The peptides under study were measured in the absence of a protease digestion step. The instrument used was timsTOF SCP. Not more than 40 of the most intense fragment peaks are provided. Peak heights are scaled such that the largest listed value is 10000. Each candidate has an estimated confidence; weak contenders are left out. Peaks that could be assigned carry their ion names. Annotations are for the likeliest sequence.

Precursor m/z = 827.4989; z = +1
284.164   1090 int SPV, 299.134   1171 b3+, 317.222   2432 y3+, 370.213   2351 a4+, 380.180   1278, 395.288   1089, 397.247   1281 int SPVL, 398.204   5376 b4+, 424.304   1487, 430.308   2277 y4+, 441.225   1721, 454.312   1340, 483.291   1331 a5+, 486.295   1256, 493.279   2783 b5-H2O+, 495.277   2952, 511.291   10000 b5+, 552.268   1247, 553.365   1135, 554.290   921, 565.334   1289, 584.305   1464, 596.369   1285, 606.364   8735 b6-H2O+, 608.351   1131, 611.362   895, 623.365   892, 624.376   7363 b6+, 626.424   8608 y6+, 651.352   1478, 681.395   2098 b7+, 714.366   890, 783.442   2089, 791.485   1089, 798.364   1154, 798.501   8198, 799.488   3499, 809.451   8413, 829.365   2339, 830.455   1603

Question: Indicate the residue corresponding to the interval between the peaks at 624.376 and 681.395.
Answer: Taking the difference yields 57.019, in agreement with glycine (G), residue mass 57.021.

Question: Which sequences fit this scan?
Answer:
- NSPVLIGK, probability 99%